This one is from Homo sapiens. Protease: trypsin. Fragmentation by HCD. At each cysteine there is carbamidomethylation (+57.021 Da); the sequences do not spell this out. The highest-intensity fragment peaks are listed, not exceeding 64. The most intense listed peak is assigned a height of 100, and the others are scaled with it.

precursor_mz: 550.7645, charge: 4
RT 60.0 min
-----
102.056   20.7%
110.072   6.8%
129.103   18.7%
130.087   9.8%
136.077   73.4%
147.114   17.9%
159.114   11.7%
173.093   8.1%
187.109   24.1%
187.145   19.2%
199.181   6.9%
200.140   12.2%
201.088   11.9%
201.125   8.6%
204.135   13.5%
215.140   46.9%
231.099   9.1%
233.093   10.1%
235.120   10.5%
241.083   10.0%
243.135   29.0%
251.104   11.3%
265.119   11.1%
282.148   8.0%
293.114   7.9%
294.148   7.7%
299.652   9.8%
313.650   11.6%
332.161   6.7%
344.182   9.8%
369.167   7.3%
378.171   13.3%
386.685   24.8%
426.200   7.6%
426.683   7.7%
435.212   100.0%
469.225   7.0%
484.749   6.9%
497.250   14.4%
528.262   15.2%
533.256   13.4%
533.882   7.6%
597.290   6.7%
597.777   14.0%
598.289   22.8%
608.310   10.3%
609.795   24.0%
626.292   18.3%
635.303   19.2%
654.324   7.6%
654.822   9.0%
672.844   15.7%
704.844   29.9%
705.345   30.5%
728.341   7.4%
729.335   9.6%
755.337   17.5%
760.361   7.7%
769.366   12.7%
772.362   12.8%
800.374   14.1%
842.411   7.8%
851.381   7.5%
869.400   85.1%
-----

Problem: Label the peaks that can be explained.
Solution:
* 102.06 = imm. E
* 110.07 = imm. H
* 129.10 = y1-H2O
* 130.09 = y1-NH3
* 136.08 = imm. Y
* 147.11 = y1
* 187.11 = y2-NH3
* 204.14 = y2
* 233.09 = int YS-H2O
* 235.12 = int PH
* 251.10 = int YS
* 313.65 = b5++
* 369.17 = b6-H2O++
* 378.17 = b6++
* 386.69 = y7++
* 426.68 = b7-NH3++
* 435.21 = y8++
* 484.75 = y9++
* 497.25 = b4
* 528.26 = y10++
* 609.80 = y11++
* 626.29 = b5
* 635.30 = y6
* 755.34 = b6
* 772.36 = y7

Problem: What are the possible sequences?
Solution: PRNEEENIYSVPHDSTQGK
Estimated probability: 99%

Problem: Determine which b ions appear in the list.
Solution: b4, b5 and b6.

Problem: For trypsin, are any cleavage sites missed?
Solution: The chain stayed uncut after R2, which makes 1.

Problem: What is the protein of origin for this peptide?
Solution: Rho GTPase-activating protein 35 (ARHGAP35, Q9NRY4), residues 1097 to 1115.

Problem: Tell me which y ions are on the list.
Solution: y1, y2, y6, y7, y8, y9, y10 and y11.